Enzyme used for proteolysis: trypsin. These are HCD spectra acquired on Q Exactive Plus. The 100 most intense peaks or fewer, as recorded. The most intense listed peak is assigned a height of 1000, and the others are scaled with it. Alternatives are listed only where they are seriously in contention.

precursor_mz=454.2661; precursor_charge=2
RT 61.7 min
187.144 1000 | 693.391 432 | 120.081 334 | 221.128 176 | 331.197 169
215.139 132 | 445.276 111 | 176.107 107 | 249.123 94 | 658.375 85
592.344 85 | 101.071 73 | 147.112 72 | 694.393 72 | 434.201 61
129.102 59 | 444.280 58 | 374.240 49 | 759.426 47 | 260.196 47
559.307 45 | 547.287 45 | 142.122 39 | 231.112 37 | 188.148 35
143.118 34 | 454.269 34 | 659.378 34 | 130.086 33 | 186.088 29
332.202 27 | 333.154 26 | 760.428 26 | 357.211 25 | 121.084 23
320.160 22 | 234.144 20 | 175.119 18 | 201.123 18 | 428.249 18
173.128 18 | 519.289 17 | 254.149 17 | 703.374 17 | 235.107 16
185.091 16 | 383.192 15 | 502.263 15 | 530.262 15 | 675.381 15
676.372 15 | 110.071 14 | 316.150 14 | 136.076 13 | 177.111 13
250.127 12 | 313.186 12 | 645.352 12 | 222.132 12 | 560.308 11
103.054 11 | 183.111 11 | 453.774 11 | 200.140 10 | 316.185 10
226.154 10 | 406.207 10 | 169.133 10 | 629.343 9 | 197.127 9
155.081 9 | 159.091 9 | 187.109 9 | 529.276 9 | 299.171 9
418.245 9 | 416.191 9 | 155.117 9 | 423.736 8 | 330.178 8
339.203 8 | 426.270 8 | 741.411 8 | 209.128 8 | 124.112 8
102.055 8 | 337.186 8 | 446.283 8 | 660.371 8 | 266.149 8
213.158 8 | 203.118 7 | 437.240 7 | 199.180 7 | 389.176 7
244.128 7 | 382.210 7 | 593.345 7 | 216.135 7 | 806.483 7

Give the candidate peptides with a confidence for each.
TITFANLK
P(correct): 0.99
Lower-ranked matches: none

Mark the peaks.
187.144 → a2
693.391 → y6
120.081 → imm(F)
221.128 → int TF-CO
215.139 → b2
445.276 → y4
249.123 → int TF
592.344 → y5
147.112 → y1
694.393 → y6 iso1
434.201 → int TFAN
129.102 → y1-H2O
374.240 → y3
260.196 → y2
231.112 → int TF-H2O
188.148 → a2 iso1
130.086 → y1-NH3
186.088 → int AN
333.154 → int FAN
357.211 → y3-NH3
121.084 → imm(F) iso1
320.160 → int TFA
428.249 → y4-NH3
675.381 → y6-H2O
250.127 → int TF iso1
222.132 → int TF-CO iso1
316.185 → b3
197.127 → b2-H2O
299.171 → int ANL
446.283 → y4 iso1
593.345 → y5 iso1

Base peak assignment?
It is a2 at m/z 187.144: the first 2 residues (TI), charge 1+, minus CO.